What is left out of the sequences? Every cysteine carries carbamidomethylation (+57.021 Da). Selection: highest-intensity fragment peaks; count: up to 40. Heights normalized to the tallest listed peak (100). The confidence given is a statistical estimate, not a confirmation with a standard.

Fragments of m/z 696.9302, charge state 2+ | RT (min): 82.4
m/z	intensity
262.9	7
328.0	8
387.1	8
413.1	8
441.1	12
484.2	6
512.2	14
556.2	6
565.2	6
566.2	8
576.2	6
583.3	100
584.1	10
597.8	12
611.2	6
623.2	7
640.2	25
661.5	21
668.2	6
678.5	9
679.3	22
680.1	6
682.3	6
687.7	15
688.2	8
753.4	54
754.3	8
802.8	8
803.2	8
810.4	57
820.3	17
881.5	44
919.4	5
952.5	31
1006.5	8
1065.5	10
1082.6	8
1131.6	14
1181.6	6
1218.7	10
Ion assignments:
* 328.0 = b(3)
* 387.1 = y(3)
* 413.1 = a(4)
* 441.1 = b(4)
* 484.2 = a(5)
* 512.2 = b(5)
* 565.2 = y(5)-H2O
* 566.2 = y(5)-NH3
* 583.3 = y(5)
* 584.1 = y(5) isotope
* 597.8 = y(11)++
* 623.2 = b(6)-NH3
* 640.2 = b(6)
* 679.3 = b(7)-H2O
* 687.7 = parent-H2O++
* 753.4 = y(7)
* 754.3 = y(7) isotope
* 810.4 = b(8)
* 881.5 = y(8)
* 952.5 = y(9)
* 1006.5 = b(10)
* 1065.5 = y(10)
* 1218.7 = b(12)
Shortlist: {"VVEIAQGLPVLVR": 0.99}
Molecular formula: C64H113N17O17
Calculated monoisotopic mass: 1391.8500 Da
Precursor error: -3.0 ppm
Intensity explained: 77%
Bonds covered: 8 of 12
Measured neutral mass: 1391.846 Da
Order taken from the database: G7-L8, P9-V10, L11-V12

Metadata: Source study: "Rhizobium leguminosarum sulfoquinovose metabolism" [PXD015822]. The material is from Rhizobium cf. leguminosarum. The sample: material: whole cell lysate; treatment: sulfoquinovose. Peptides were produced with trypsin as the protease. The measurements used LTQ Orbitrap Elite as the mass spectrometer and CID for fragmentation. MS2 resolution: low (0.5 m/z tolerance).